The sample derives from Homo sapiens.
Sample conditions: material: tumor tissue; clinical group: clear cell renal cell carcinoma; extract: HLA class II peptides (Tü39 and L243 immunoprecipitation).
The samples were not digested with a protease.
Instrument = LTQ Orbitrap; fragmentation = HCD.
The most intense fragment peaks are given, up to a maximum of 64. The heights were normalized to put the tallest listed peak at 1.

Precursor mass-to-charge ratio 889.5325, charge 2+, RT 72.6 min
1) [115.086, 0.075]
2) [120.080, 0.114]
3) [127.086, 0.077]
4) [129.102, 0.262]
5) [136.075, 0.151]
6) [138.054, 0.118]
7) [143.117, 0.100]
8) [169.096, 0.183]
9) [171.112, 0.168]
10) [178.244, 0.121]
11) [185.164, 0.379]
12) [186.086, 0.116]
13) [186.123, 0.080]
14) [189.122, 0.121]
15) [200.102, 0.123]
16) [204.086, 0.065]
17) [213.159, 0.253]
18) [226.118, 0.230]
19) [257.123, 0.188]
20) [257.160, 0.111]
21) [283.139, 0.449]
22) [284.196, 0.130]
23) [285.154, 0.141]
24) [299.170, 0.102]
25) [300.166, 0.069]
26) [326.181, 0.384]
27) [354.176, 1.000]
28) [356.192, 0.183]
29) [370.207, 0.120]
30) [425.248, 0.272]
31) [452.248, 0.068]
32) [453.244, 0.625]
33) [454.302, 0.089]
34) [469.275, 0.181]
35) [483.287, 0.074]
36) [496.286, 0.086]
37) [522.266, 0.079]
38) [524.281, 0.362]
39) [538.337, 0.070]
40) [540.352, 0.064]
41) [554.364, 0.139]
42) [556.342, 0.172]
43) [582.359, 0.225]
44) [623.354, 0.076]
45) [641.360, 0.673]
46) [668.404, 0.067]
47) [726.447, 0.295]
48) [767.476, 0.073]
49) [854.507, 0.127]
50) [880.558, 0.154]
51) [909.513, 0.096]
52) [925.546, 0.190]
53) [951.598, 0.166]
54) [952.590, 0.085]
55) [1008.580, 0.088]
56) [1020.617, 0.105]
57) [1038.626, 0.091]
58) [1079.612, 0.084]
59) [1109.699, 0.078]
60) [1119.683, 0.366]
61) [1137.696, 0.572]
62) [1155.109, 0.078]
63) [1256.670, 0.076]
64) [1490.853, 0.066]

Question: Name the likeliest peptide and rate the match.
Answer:
1. VIAQGIGKLASVPAGGAVAV | near certain, 99%

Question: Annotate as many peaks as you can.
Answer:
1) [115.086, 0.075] none
2) [120.080, 0.114] none
3) [127.086, 0.077] none
4) [129.102, 0.262] none
5) [136.075, 0.151] none
6) [138.054, 0.118] none
7) [143.117, 0.100] none
8) [169.096, 0.183] none
9) [171.112, 0.168] y2-H2O
10) [178.244, 0.121] none
11) [185.164, 0.379] a2
12) [186.086, 0.116] int(AGG)
13) [186.123, 0.080] none
14) [189.122, 0.121] y2
15) [200.102, 0.123] none
16) [204.086, 0.065] none
17) [213.159, 0.253] b2
18) [226.118, 0.230] int(PAG)
19) [257.123, 0.188] int(AQG)
20) [257.160, 0.111] none
21) [283.139, 0.449] int(PAGG)
22) [284.196, 0.130] b3
23) [285.154, 0.141] int(GGAV)
24) [299.170, 0.102] int(QGI)
25) [300.166, 0.069] none
26) [326.181, 0.384] none
27) [354.176, 1.000] int(PAGGA)
28) [356.192, 0.183] int(QGIG)
29) [370.207, 0.120] int(IAQG)
30) [425.248, 0.272] none
31) [452.248, 0.068] b5-NH3
32) [453.244, 0.625] int(PAGGAV)
33) [454.302, 0.089] none
34) [469.275, 0.181] b5
35) [483.287, 0.074] none
36) [496.286, 0.086] none
37) [522.266, 0.079] none
38) [524.281, 0.362] none
39) [538.337, 0.070] none
40) [540.352, 0.064] none
41) [554.364, 0.139] a6
42) [556.342, 0.172] none
43) [582.359, 0.225] b6
44) [623.354, 0.076] none
45) [641.360, 0.673] y8
46) [668.404, 0.067] none
47) [726.447, 0.295] none
48) [767.476, 0.073] b8
49) [854.507, 0.127] none
50) [880.558, 0.154] b9
51) [909.513, 0.096] none
52) [925.546, 0.190] none
53) [951.598, 0.166] b10
54) [952.590, 0.085] none
55) [1008.580, 0.088] none
56) [1020.617, 0.105] b11-H2O
57) [1038.626, 0.091] b11
58) [1079.612, 0.084] none
59) [1109.699, 0.078] a12
60) [1119.683, 0.366] b12-H2O
61) [1137.696, 0.572] b12
62) [1155.109, 0.078] none
63) [1256.670, 0.076] none
64) [1490.853, 0.066] b17

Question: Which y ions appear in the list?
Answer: y2 and y8.

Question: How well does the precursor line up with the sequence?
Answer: From the calculated m/z, 889.5304, an error of +2.4 ppm follows.